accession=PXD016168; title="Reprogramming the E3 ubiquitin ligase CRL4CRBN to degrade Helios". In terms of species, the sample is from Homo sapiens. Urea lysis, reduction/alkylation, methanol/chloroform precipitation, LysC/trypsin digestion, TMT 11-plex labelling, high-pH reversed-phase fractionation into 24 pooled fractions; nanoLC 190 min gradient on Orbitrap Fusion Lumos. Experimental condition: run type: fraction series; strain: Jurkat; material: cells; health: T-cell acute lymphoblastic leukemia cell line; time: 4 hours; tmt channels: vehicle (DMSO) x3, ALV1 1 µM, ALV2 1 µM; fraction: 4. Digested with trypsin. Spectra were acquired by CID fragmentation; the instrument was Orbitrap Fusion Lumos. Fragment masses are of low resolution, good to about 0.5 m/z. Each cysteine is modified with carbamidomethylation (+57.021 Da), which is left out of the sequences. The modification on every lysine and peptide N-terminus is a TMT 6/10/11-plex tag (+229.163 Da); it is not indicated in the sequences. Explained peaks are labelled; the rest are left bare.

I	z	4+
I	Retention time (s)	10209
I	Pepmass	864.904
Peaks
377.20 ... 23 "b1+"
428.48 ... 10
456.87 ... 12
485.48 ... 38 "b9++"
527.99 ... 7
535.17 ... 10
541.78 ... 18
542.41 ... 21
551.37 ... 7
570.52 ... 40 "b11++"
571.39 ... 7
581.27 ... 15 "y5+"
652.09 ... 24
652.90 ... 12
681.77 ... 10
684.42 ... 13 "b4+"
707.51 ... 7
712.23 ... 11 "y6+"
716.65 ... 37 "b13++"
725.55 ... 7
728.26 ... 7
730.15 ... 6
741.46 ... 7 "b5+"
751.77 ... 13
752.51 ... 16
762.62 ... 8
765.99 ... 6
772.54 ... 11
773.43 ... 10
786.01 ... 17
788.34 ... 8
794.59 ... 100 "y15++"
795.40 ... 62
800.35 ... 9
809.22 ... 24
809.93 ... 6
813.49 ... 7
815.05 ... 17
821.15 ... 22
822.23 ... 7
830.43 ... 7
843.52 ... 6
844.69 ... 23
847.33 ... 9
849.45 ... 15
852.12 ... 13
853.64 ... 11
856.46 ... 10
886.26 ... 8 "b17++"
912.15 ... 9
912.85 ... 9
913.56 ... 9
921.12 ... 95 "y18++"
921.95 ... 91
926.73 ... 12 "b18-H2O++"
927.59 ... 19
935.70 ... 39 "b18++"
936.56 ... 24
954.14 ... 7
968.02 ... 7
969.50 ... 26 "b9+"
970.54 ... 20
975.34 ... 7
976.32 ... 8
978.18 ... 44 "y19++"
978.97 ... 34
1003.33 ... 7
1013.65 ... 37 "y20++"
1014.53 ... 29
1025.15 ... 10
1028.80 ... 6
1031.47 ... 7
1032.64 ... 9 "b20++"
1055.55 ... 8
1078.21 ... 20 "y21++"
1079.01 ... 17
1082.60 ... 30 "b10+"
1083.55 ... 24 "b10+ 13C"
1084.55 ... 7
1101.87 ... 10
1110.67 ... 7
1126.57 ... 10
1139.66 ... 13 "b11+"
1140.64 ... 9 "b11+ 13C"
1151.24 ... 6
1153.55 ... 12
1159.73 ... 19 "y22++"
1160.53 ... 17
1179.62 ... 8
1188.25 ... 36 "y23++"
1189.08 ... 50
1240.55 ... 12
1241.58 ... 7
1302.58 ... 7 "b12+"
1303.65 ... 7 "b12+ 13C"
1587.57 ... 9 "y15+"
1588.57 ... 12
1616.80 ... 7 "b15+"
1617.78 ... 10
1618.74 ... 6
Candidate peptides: {"FPPLGGGGGIGYEANPGVPPATM[+15.9949]SGSMMGSDM[+15.9949]R": "45%", "FPPLGGGGGIGYEANPGVPPATMSGSM[+15.9949]MGSDM[+15.9949]R": "25%", "FPPLGGGGGIGYEANPGVPPATMSGSMM[+15.9949]GSDM[+15.9949]R": "20%", "FPPLGGGGGIGYEANPGVPPATM[+15.9949]SGSMM[+15.9949]GSDMR": "5%"}
Protein's organism: Homo sapiens | Measured neutral mass: 3455.587 Da